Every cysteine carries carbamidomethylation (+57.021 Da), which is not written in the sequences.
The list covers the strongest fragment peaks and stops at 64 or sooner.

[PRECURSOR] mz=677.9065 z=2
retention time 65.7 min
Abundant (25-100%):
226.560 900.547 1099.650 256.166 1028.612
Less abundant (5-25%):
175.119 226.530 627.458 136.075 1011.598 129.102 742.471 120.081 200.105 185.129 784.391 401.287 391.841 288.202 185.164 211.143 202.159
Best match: AAIAQGTDIIIIR (prob. 0.99)
Modifications: none
Elemental formula: C60H107N17O18
Calculated mass: 1353.7980 Da
Error: +0.3 ppm
Backbone bonds with an ion: 8 of 12
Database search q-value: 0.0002
Protein: 3-isopropylmalate dehydrogenase (FOMPIDRAFT_1025558, S8FBQ9)
Location: 126-138
Neutral mass: 1353.798 Da
Residues whose order the peaks leave open: A1-I3, G6-T7
What each peak is:
175.119,y1+
185.129,internal AI
200.105,internal AQ
256.166,b3+
288.202,y2+
401.287,y3+
627.458,y5+
742.471,y6+
900.547,y8+
1011.598,y9-NH3+
1028.612,y9+
1099.650,y10+

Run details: The sample comes from Fomitopsis pinicola. Digestion enzyme: trypsin. The peptides were measured on Orbitrap Exploris 480.